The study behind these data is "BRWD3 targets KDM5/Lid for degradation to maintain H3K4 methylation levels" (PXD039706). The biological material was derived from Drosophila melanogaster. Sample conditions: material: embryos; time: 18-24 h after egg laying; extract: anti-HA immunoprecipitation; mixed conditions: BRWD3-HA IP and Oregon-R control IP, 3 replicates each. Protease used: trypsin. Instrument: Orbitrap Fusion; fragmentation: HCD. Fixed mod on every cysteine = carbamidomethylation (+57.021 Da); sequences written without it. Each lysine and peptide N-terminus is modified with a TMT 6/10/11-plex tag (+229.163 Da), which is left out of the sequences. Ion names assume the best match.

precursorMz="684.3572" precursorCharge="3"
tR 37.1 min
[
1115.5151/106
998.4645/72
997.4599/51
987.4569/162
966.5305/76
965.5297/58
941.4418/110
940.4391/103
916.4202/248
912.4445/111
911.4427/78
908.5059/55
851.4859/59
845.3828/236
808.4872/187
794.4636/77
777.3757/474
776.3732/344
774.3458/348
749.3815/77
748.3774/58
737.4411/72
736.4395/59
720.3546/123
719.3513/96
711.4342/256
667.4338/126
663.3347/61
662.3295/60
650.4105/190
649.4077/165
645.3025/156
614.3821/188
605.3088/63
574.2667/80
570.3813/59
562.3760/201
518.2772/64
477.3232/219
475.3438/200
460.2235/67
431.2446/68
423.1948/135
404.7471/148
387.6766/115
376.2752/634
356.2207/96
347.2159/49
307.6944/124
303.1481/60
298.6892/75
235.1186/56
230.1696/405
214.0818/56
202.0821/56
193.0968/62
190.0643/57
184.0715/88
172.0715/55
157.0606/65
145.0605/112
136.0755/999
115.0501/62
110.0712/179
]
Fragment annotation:
| m/z | ion |
|---|---|
| 110.07 | immonium H |
| 230.17 | whole tag |
| 298.69 | y3-H2O++ |
| 307.69 | y3++ |
| 347.22 | y4-H2O++ |
| 356.22 | y4++ |
| 376.28 | y1 |
| 404.75 | y5++ |
| 460.22 | b2 |
| 477.32 | y2 |
| 574.27 | b3 |
| 614.38 | y3 |
| 645.30 | b4 |
| 711.43 | y4 |
| 774.35 | b5 |
| 808.49 | y5 |
| 845.38 | b6 |
| 916.42 | b7 |
| 987.46 | b8 |
| 1115.52 | b9 |
Sequence: DDNAEAAAQQPPHTK, probability 0.99
Modified residues: only the fixed ones | Elemental formula: C81[13C]8H141N23[15N]2O30 | Calculated monoisotopic mass: 2050.0485 Da | Error: +0.6 ppm | Matched intensity: 42% | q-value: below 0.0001 | Taxon: Drosophila melanogaster | Order not fixed by the main ion series: D1-D2